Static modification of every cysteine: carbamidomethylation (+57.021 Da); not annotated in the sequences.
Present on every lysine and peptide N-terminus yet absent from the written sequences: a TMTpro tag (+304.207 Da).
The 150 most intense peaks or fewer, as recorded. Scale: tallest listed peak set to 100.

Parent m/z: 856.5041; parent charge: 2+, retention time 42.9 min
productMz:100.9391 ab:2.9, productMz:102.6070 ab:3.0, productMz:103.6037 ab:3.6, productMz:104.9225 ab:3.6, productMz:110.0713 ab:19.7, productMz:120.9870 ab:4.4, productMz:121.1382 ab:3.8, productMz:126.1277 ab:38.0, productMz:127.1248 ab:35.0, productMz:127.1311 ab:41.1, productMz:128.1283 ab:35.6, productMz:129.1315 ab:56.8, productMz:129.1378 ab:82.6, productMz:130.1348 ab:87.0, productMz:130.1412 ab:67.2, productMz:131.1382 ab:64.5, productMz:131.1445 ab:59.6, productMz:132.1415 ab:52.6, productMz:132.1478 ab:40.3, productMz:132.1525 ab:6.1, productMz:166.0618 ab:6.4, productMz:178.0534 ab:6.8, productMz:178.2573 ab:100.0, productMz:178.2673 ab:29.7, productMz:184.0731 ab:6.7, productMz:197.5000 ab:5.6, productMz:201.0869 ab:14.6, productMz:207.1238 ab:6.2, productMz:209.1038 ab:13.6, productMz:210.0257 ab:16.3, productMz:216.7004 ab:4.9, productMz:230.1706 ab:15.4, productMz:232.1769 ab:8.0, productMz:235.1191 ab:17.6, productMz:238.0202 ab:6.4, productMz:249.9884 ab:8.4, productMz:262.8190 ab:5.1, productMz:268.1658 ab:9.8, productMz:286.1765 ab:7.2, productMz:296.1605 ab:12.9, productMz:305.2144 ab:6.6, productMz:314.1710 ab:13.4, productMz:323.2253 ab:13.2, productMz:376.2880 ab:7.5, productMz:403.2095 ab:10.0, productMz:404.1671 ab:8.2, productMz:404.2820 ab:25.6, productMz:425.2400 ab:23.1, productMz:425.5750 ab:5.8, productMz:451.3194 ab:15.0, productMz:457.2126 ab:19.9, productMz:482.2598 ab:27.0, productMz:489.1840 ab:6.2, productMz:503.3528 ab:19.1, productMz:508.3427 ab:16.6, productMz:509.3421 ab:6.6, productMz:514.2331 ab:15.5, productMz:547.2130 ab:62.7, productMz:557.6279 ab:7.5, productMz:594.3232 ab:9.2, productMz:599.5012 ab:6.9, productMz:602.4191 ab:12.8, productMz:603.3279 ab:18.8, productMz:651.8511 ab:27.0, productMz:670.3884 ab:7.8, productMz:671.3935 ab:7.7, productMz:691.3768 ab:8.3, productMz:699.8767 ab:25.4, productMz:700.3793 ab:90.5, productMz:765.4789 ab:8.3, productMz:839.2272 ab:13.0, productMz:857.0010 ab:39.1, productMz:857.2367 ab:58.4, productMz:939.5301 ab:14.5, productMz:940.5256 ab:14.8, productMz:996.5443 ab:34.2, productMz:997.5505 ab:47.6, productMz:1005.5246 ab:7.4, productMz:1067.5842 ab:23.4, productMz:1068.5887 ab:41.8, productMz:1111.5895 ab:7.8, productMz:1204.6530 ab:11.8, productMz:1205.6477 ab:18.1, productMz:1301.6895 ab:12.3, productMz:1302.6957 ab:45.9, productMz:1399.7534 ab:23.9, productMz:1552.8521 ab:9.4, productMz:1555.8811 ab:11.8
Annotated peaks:
- y1 +K, 451.3194
- y2 +G, 508.3427
- y5 +ASV, 765.4789
- b1 +V, 404.2820
- b2 +V, 503.3528
- b3 +V, 602.4191
- a1, 376.2880
- intact tag, 305.2144
- reporter, 126.1277
- reporter, 127.1248
- reporter, 127.1311
- reporter, 128.1283
- reporter, 129.1315
- reporter, 129.1378
- reporter, 130.1348
- reporter, 130.1412
- reporter, 131.1382
- reporter, 131.1445
- reporter, 132.1415
- reporter, 132.1478
- reporter, 132.1525
- y2 isotope, 509.3421
Peptide candidates: {"VVVCGQASVGK": "90%"}
PTMs: only the fixed ones
Intensity explained: 40%
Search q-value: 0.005
Taxon: Mus musculus
Order not fixed by the main ion series: C4-Q6, A7-V9

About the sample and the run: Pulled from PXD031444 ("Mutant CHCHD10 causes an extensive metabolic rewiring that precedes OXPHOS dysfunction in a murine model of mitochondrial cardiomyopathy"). This one is from Mus musculus. The sample: material: heart. Protein digestion was performed with trypsin. Note that the data were acquired on Orbitrap Fusion Lumos with HCD fragmentation.